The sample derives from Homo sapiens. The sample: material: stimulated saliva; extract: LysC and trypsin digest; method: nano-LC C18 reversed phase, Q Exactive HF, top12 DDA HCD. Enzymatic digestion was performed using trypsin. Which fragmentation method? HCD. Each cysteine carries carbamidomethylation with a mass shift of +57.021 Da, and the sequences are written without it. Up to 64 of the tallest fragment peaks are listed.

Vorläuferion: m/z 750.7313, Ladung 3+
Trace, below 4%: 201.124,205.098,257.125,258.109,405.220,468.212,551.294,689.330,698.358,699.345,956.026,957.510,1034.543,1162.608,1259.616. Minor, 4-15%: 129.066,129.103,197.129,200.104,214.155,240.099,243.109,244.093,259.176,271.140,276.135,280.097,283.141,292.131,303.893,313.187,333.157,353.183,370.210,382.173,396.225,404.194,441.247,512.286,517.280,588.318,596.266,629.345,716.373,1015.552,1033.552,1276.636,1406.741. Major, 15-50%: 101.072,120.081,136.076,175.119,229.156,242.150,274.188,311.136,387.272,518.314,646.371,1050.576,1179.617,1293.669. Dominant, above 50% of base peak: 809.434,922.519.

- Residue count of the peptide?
  The peptide has 20 residues.

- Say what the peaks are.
  809.43 (y6), 922.52 (y7), 646.37 (y5), 1050.58 (y8), 518.31 (y4), 242.15 (b3), 120.08 (imm F), 175.12 (y1), 1293.67 (y10), 136.08 (imm Y), 1179.62 (y9), 101.07 (a2), 274.19 (y2), 387.27 (y3), 1406.74 (y11), 441.25 (b5), 276.14 (int. FQ), 333.16 (int. GFQ), 512.29 (b6), 404.19 (int. AGFQ), 1033.55 (y8-NH3), 716.37 (b8), 200.10 (int. QA), 1276.64 (y10-NH3), 313.19 (int. ALQ), 353.18 (b4-NH3), 244.09 (int. NE), 292.13 (int. YQ), 214.16 (a3), 629.35 (y5-NH3), 129.07 (b2), 370.21 (b4), 517.28 (y8-NH3^2), 271.14 (int. QAA), 240.10 (int. EQ-H2O), 957.51 (b10), 699.35 (b8-NH3), 258.11 (int. EQ), 405.22 (y6^2), 205.10 (int. GF), 698.36 (b8-H2O), 551.29 (b7-H2O)

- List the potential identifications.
  GALQAAGFQLNEQLYQMIVR - near certain, 99%

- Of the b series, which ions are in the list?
  b2, b3, b4, b5, b6, b8 and b10.

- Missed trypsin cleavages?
  No.

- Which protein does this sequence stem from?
  Calpain small subunit 2 (CAPNS2, Q96L46), residues 176 to 195.